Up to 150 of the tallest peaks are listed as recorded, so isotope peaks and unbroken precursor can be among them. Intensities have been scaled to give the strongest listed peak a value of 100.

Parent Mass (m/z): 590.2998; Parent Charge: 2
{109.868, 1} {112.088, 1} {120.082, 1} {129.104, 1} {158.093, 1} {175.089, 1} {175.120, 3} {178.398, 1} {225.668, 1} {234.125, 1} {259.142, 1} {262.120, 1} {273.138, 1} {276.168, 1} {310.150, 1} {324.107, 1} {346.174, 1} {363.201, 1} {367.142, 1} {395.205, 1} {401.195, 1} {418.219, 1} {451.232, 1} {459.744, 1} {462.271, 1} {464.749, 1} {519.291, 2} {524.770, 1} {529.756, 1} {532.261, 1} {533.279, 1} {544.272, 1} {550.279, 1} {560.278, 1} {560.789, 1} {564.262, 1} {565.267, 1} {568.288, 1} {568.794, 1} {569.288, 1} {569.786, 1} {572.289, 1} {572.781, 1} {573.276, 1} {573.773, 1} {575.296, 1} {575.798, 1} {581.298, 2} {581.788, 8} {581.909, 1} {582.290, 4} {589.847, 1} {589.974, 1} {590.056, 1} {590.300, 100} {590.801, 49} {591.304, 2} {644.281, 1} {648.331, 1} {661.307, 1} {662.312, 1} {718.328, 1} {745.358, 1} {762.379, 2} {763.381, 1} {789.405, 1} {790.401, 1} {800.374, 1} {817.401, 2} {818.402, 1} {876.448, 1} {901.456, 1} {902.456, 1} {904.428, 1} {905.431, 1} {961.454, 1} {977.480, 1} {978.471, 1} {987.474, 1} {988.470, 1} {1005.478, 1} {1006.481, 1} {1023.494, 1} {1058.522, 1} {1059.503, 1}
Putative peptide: NFRNEGVSTR, probability 99%
Modified residues: none | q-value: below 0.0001 | Source protein: Lysine--tRNA ligase (lysS, A0A4P6HML2) | Residues: 282-291 | Observed mass: 1178.585 Da | Residues the ladder does not order: none
Matched peaks: 112.088 immonium R-NH3 | 120.082 immonium F | 158.093 y1-NH3 | 175.120 y1 | 234.125 a2 | 259.142 y2-NH3 | 262.120 b2 | 276.168 y2 | 346.174 y3-NH3 | 363.201 y3 | 401.195 b3-NH3 | 418.219 b3 | 451.232 y8-NH3^2 | 459.744 y8^2 | 462.271 y4 | 519.291 y5 | 524.770 y9-NH3^2 | 532.261 b4 | 533.279 y9^2 | 581.298 p-H2O^2 | 581.788 p-NH3^2 | 582.290 p-NH3^2 M+1 | 590.300 p^2 | 590.801 p^2 M+1 | 591.304 p^2 M+2 | 644.281 b5-NH3 | 648.331 y6 | 661.307 b5 | 662.312 b5 M+1 | 718.328 b6 | 745.358 y7-NH3 | 762.379 y7 | 763.381 y7 M+1 | 789.405 a7 | 800.374 b7-NH3 | 817.401 b7 | 818.402 b7 M+1 | 901.456 y8-NH3 | 902.456 y8-NH3 M+1 | 904.428 b8 | 905.431 b8 M+1 | 977.480 a9 | 987.474 b9-H2O | 988.470 b9-H2O M+1 | 1005.478 b9 | 1006.481 b9 M+1

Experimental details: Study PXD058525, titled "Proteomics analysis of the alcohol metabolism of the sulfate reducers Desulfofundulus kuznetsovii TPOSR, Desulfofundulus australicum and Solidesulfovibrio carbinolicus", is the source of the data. Recorded for this sample: material: cells; genotype: wild type; treatment: electron donor: ethanol; dose: 20 mM; medium: sulfate basal medium with cobalt and vitamin B12; time: mid-exponential phase. Proteins were digested with trypsin. Spectra were recorded on Orbitrap Exploris 480 using HCD fragmentation.